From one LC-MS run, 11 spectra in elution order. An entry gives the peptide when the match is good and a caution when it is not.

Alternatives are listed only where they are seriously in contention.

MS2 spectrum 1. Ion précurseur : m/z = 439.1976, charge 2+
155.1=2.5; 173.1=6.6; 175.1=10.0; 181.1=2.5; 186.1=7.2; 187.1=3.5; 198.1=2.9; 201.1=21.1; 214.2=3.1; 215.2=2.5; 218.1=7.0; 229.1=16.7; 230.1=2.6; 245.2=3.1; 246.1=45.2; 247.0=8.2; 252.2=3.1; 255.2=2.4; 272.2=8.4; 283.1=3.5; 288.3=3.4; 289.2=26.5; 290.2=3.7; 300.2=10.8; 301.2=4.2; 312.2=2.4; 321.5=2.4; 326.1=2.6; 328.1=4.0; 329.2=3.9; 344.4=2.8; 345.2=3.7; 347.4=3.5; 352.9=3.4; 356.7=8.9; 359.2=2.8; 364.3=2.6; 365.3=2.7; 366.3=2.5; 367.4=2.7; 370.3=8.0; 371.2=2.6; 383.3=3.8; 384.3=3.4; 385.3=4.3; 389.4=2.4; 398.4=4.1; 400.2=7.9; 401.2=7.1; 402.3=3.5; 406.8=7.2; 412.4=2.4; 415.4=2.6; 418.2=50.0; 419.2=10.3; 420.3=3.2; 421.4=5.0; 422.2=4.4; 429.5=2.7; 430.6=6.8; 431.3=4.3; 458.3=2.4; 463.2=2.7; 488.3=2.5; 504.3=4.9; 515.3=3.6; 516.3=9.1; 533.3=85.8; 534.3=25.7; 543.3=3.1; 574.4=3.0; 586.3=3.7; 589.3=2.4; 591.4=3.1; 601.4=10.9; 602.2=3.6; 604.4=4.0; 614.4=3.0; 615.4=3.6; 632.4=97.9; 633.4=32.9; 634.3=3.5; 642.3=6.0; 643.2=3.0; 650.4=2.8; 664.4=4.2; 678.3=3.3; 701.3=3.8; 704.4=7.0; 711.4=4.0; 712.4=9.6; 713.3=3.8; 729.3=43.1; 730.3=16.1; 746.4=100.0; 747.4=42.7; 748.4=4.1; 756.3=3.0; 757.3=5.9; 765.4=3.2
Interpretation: MNVDENR [fairly high, 90%]
Mods: none; Elemental formula: C33H56N12O14S; Error: +5.3 ppm; Explained intensity: 66%; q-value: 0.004
Ion assignments: [(175.1, "y1"), (218.1, "a2"), (229.1, "b2-NH3"), (246.1, "b2"), (272.2, "y2-NH3"), (289.2, "y2"), (328.1, "b3-NH3"), (345.2, "b3"), (400.2, "y3-H2O"), (418.2, "y3"), (419.2, "y3 iso1"), (516.3, "y4-NH3"), (533.3, "y4"), (534.3, "y4 iso1"), (589.3, "b5"), (614.4, "y5-H2O"), (615.4, "y5-NH3"), (632.4, "y5"), (633.4, "y5 iso1"), (729.3, "y6-NH3"), (730.3, "y6-NH3 iso1"), (746.4, "y6"), (747.4, "y6 iso1")]

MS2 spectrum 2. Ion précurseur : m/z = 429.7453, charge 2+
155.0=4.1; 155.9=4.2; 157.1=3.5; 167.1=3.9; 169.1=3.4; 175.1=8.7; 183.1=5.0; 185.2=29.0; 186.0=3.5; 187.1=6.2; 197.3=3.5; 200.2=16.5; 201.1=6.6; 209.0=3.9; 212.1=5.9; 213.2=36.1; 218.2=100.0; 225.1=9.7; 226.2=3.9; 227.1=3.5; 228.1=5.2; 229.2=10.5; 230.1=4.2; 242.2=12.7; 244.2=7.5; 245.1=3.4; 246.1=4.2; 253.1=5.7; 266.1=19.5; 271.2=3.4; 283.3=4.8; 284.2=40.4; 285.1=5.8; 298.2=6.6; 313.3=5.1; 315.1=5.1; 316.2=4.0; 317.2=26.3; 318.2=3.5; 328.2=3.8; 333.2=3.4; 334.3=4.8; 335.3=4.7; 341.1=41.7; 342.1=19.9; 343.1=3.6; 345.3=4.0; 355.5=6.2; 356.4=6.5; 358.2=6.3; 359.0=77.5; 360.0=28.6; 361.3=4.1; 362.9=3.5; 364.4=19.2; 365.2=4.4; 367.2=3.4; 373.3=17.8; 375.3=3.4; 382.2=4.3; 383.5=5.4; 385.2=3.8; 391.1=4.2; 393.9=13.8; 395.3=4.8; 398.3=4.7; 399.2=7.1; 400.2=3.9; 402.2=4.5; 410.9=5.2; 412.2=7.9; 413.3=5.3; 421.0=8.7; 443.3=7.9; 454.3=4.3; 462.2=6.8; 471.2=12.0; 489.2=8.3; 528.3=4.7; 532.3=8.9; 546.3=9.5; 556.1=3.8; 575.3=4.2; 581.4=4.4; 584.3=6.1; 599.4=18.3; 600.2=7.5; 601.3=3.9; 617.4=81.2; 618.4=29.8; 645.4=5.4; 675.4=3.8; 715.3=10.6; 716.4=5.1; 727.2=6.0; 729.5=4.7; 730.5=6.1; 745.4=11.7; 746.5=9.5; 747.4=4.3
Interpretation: no reliable match

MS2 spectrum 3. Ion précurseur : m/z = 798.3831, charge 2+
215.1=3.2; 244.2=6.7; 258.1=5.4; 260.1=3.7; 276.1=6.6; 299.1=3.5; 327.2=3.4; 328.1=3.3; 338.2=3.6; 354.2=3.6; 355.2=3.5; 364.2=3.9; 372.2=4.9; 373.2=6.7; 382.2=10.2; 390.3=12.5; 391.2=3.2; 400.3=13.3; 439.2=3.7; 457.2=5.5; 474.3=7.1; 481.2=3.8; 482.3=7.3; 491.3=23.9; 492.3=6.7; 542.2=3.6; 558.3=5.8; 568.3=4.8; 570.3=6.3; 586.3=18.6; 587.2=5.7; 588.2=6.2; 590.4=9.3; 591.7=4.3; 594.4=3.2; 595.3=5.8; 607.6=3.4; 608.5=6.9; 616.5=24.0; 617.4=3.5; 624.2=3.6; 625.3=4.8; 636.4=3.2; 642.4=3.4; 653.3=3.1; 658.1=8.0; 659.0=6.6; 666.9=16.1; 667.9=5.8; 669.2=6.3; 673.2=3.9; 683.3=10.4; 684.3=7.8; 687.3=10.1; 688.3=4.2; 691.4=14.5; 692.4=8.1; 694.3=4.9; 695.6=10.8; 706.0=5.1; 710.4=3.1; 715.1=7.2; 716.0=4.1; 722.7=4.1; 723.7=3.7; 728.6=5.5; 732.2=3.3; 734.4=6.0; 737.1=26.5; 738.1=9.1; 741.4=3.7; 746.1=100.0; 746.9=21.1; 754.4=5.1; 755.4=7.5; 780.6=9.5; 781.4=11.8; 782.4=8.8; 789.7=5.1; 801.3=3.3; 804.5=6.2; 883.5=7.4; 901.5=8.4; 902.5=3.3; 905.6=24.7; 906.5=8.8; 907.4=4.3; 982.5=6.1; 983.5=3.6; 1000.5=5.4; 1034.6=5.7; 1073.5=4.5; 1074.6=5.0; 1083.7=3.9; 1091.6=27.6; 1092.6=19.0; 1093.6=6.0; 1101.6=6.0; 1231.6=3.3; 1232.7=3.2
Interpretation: unassigned

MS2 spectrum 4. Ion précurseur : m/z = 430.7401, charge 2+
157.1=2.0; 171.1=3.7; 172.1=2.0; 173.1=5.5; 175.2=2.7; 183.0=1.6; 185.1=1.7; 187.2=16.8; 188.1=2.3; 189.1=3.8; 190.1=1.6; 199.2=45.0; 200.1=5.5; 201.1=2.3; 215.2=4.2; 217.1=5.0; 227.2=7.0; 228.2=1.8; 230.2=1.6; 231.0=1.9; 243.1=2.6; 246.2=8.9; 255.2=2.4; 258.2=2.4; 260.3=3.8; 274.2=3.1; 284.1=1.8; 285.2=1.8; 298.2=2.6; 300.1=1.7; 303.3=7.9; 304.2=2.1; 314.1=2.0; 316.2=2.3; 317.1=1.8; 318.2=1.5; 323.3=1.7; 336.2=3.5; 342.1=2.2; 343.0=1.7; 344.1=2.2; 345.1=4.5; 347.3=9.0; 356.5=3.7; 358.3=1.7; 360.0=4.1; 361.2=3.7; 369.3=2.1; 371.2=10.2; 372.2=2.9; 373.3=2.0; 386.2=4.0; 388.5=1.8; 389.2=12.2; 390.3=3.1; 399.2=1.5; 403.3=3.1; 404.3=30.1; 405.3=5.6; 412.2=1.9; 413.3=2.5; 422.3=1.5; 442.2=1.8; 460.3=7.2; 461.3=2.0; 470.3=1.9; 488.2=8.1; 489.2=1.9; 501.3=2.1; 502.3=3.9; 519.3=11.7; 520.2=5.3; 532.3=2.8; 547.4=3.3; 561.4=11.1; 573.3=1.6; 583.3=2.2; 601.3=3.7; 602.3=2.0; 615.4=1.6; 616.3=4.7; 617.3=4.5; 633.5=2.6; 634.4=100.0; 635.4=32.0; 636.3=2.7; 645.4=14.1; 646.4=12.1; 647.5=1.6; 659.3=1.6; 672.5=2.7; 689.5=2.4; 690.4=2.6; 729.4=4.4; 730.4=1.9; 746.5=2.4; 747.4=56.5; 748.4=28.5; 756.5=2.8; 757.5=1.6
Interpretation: IIDDTGVK [fairly high, 90%]
Mods: none; Elemental formula: C37H65N9O14; Error: +0.6 ppm; Explained intensity: 55%; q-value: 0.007
Ion assignments: [(199.2, "a2"), (227.2, "b2"), (246.2, "y2"), (303.3, "y3"), (404.3, "y4"), (405.3, "y4 iso1"), (501.3, "y5-H2O"), (502.3, "y5-NH3"), (519.3, "y5"), (520.2, "y5 iso1"), (616.3, "y6-H2O"), (634.4, "y6"), (635.4, "y6 iso1"), (729.4, "y7-H2O"), (747.4, "y7"), (748.4, "y7 iso1")]

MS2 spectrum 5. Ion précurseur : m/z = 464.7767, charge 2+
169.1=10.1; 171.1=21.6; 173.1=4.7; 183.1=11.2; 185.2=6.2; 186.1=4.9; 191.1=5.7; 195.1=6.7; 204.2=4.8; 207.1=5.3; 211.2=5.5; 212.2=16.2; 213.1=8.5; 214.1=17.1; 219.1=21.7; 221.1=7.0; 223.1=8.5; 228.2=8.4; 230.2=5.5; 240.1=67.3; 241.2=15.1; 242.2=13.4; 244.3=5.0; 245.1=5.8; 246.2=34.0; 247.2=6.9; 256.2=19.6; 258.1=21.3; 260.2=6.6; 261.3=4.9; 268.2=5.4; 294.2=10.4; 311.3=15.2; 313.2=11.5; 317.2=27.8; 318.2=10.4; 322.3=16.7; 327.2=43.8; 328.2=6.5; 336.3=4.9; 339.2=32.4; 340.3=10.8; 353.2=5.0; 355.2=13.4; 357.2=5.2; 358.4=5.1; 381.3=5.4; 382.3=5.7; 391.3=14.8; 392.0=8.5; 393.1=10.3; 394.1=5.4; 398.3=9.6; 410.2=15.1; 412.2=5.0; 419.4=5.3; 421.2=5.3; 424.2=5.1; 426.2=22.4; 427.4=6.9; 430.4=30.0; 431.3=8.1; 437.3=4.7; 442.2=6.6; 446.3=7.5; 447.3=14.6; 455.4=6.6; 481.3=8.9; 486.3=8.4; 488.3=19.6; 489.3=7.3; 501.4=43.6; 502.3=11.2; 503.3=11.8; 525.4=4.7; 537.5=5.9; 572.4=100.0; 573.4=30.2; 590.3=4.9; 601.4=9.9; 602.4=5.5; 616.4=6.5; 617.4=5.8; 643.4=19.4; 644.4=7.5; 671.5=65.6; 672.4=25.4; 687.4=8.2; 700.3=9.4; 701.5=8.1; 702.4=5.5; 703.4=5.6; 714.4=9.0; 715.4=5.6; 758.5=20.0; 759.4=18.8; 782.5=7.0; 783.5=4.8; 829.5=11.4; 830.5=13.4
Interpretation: VAAAIGLEGK [fairly high, 90%]; EQVAALAVK [very low, 5%]
The fragments do not clearly separate these candidates.
Mods: none; Elemental formula: C41H73N11O13; Error: -0.1 ppm; Explained intensity: 12%; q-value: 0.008
Ion assignments, taking the likeliest candidate: [(171.1, "b2"), (204.2, "y2"), (214.1, "a3"), (313.2, "b4"), (426.2, "b5"), (427.4, "b5 iso1"), (446.3, "y4"), (503.3, "y5"), (616.4, "y6"), (687.4, "y7"), (758.5, "y8"), (782.5, "b9"), (829.5, "y9")]

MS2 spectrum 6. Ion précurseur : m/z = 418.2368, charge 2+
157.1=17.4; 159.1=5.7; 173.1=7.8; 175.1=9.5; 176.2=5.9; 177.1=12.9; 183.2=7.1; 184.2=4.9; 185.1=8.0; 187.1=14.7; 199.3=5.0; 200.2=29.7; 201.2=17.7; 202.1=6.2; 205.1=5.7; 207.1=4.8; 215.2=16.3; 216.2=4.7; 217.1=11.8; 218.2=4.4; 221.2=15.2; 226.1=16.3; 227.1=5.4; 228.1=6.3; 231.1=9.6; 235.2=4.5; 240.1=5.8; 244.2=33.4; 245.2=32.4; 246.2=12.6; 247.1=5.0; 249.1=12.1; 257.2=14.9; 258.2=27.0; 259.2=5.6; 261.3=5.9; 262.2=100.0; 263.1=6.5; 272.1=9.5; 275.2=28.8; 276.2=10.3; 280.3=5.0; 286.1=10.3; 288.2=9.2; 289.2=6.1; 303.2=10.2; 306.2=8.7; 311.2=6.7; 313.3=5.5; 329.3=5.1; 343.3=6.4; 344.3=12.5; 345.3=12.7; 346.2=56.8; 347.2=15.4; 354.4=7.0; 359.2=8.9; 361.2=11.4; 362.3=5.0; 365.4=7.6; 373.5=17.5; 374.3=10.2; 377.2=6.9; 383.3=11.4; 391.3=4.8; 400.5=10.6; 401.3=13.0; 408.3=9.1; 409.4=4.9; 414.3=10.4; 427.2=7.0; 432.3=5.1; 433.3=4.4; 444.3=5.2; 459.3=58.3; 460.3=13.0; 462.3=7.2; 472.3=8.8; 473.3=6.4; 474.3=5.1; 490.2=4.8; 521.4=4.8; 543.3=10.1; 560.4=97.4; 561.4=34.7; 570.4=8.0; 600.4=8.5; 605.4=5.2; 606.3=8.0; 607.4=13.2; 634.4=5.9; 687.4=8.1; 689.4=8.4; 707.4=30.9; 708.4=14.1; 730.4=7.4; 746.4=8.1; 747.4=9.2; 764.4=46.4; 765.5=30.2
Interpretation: AGFTLAQK [high, 98%]
Mods: none; Elemental formula: C38H62N10O11; Error: -1.1 ppm; Explained intensity: 34%; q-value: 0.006
Ion assignments: [(257.2, "y2-H2O"), (258.2, "b3-H2O or y2-NH3"), (275.2, "y2"), (276.2, "b3"), (329.3, "y3-NH3"), (346.2, "y3"), (359.2, "b4-H2O"), (377.2, "b4"), (459.3, "y4"), (460.3, "y4 iso1"), (462.3, "a5"), (472.3, "b5-H2O"), (490.2, "b5"), (543.3, "b6-H2O or y5-NH3"), (560.4, "y5"), (689.4, "b7"), (707.4, "y6"), (708.4, "y6 iso1"), (764.4, "y7")]

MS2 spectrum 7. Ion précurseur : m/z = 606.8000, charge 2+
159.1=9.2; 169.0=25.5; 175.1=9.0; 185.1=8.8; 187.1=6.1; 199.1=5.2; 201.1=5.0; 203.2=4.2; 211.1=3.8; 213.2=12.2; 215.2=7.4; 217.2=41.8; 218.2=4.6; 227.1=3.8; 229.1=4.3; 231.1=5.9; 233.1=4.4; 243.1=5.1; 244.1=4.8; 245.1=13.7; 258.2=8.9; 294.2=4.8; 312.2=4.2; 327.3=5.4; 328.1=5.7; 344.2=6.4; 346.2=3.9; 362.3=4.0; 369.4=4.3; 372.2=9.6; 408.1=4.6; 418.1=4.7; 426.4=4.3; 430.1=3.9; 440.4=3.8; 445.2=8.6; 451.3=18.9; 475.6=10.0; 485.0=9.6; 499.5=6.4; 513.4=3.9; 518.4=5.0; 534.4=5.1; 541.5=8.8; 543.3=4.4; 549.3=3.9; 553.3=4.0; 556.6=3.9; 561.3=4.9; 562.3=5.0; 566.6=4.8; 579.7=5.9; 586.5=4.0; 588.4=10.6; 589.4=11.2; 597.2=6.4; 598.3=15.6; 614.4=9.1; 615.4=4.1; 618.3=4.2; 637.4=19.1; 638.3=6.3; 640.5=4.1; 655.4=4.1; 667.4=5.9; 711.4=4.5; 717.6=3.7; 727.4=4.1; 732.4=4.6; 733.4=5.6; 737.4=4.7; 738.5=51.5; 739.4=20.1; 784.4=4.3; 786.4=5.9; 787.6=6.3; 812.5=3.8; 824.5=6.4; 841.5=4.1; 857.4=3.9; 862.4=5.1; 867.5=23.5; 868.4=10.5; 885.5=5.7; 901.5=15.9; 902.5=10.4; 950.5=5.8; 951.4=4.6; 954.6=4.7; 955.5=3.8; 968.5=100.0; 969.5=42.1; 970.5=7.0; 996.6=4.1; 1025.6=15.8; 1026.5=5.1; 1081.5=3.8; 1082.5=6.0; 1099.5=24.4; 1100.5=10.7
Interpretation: IMTETGEYIR [low, 45%]; LMTETGEYIR [low, 45%]
Mass alone cannot separate the I and L versions.
Ion assignments, taking the likeliest candidate: [(175.1, "y1"), (217.2, "a2"), (227.1, "b2-H2O"), (245.1, "b2"), (328.1, "b3-H2O"), (346.2, "b3"), (451.3, "y3"), (485.0, "y8(2+)"), (541.5, "y9-H2O(2+)"), (562.3, "y4-H2O"), (637.4, "y5"), (638.3, "y5 iso1"), (738.5, "y6"), (739.4, "y6 iso1"), (867.5, "y7"), (868.4, "y7 iso1"), (950.5, "y8-H2O"), (968.5, "y8"), (969.5, "y8 iso1"), (1081.5, "y9-H2O"), (1082.5, "y9-NH3"), (1099.5, "y9"), (1100.5, "y9 iso1")]

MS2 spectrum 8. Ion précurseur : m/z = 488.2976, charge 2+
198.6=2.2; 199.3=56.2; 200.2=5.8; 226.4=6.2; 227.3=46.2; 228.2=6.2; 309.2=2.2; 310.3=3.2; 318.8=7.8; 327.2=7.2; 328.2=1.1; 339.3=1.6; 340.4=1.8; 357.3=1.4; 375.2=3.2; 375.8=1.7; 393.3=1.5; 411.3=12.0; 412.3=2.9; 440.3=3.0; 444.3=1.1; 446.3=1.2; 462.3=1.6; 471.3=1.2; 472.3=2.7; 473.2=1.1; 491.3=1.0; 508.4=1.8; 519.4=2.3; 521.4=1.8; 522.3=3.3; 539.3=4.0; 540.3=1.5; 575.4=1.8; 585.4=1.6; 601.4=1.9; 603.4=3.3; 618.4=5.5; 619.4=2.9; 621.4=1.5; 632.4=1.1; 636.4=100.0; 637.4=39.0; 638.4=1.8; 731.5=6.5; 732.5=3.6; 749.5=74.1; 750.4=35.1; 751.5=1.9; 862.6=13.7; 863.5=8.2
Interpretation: IIIPQTYK [fairly high, 95%]
Mods: none; Elemental formula: C47H78N10O12; Error: +0.6 ppm; Explained intensity: 84%; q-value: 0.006
Ion assignments: [(199.3, "a2"), (227.3, "b2"), (310.3, "y2"), (318.8, "y5(2+)"), (375.2, "y6(2+)"), (411.3, "y3"), (412.3, "y3 iso1"), (522.3, "y4-NH3"), (539.3, "y4"), (540.3, "y4 iso1"), (618.4, "y5-H2O"), (636.4, "y5"), (637.4, "y5 iso1"), (731.5, "y6-H2O"), (749.5, "y6"), (750.4, "y6 iso1"), (862.6, "y7"), (863.5, "y7 iso1")]

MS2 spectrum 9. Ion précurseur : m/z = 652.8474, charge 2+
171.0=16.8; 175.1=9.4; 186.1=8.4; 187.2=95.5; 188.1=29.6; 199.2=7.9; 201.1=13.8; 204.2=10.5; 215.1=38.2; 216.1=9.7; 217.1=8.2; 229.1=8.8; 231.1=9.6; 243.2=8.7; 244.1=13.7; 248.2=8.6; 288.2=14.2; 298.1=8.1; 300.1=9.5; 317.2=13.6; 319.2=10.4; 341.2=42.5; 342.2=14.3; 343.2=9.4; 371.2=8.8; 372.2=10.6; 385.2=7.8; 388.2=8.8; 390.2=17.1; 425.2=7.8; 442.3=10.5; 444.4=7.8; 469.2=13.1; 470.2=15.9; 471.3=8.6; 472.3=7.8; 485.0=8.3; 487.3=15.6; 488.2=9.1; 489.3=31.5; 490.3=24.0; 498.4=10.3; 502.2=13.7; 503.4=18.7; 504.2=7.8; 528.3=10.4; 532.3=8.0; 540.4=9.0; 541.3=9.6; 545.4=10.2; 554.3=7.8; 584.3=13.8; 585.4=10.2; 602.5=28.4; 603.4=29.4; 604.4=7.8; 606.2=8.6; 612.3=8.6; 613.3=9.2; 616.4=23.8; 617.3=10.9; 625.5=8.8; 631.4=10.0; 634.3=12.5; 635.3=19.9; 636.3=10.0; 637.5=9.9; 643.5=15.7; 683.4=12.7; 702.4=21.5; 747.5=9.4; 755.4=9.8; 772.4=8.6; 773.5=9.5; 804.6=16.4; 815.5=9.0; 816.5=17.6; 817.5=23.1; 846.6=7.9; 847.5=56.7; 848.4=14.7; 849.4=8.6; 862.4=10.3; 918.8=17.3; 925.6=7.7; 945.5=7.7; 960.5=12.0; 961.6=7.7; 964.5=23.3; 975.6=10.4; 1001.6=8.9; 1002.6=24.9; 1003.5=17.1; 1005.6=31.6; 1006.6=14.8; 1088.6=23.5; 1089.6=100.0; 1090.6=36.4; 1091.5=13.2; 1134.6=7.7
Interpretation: GLESNGMILAATK [fairly high, 90%]
Mods: none; Elemental formula: C55H97N15O19S; Error: -0.3 ppm; Explained intensity: 14%; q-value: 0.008
Ion assignments: [(171.0, "b2"), (231.1, "y2-NH3"), (248.2, "y2"), (300.1, "b3"), (319.2, "y3"), (372.2, "y4-H2O"), (390.2, "y4"), (503.4, "y5"), (504.2, "y5 iso1"), (616.4, "y6"), (617.3, "y6 iso1"), (747.5, "y7"), (804.6, "y8"), (1005.6, "y10"), (1006.6, "y10 iso1"), (1134.6, "y11")]

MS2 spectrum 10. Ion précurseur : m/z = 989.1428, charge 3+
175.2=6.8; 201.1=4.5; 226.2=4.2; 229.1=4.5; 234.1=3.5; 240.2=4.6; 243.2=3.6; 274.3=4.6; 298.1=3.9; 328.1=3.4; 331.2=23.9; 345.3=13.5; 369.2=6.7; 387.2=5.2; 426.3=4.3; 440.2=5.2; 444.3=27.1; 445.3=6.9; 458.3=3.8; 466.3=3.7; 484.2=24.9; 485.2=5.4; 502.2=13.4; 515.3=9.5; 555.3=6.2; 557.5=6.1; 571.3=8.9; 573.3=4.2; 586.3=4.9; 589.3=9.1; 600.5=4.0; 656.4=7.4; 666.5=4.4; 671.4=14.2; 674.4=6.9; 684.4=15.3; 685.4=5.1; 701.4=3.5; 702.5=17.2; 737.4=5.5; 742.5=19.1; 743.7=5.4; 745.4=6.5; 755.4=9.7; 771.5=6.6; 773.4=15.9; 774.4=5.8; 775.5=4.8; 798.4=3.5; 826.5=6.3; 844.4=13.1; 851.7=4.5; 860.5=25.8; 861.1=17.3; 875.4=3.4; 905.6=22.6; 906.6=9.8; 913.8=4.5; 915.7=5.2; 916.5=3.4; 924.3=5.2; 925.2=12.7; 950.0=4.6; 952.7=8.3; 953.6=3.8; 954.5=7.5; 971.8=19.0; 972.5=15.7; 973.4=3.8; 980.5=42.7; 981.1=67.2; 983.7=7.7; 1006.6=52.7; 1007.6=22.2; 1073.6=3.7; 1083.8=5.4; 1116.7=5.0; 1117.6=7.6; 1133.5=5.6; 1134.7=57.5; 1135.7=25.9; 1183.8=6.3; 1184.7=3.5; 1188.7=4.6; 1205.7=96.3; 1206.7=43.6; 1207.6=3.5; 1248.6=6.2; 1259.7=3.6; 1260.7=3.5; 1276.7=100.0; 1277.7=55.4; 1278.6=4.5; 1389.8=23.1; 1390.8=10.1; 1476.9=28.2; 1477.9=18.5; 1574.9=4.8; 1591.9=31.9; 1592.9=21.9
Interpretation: DINKETVDFGPNFDESEKEPMVLPSK [medium, 70%]; another sequence or form [very low, 30%]
Ion assignments: [(229.1, "b2"), (234.1, "y2"), (331.2, "y3"), (426.3, "y4-H2O"), (444.3, "y4"), (445.3, "y4 iso1"), (600.5, "b5"), (656.4, "y6-H2O"), (674.4, "y6"), (684.4, "b6-NH3 or y18(3+)"), (701.4, "b6"), (771.5, "y7"), (924.3, "y16(2+)"), (952.7, "y17(2+)"), (1083.8, "y19(2+)"), (1183.8, "y21(2+)")]

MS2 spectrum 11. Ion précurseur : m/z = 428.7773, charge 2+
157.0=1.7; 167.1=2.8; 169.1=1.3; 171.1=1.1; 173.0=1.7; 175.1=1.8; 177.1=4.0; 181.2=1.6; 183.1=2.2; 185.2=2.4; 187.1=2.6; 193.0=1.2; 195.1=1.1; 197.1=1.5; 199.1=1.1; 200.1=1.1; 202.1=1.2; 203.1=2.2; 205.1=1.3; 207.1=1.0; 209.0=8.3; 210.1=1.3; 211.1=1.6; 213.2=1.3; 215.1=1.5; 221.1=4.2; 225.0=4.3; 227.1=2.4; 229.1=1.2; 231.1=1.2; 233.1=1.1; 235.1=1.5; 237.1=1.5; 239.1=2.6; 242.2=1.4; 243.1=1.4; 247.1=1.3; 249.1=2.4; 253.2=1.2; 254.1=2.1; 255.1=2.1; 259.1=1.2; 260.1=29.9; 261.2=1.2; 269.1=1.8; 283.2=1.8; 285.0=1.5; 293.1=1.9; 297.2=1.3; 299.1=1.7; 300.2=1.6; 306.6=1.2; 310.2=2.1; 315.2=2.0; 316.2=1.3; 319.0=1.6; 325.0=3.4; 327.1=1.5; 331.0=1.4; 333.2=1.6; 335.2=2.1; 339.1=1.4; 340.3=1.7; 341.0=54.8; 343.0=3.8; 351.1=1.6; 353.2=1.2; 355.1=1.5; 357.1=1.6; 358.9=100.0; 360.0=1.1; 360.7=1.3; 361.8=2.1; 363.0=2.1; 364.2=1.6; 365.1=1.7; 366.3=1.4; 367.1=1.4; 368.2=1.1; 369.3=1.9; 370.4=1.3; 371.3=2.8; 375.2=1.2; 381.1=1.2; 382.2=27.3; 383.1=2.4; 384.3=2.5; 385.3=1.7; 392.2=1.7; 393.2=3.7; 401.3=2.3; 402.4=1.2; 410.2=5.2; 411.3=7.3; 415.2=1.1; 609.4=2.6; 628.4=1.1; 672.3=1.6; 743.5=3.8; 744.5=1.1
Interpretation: RALGGKVR [low, 40%]; another sequence or form [low, 60%]
Ion assignments: [(341.0, "b3"), (384.3, "y3-H2O")]

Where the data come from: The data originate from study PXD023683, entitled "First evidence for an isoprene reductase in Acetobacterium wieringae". An anaerobic enrichment culture dominated by Acetobacterium wieringae (with a minor Comamonas sp.) was grown on H2/bicarbonate with or without isoprene to find proteins involved in isoprene reduction to methylbutene. Label-free comparative metaproteomics of replicate cultures from both conditions was combined with metagenome-assembled genomes. The sample: organism: enrichment culture (Acetobacterium wieringae and Comamonas sp.); material: cells; medium: H2/bicarbonate minimal medium; treatment: no isoprene; time: 10 days. The peptides come from proteins digested with trypsin. Fragmentation by HCD; spectra measured on Orbitrap Fusion Lumos. Fragments were measured at unit resolution, so match them within 0.5 m/z.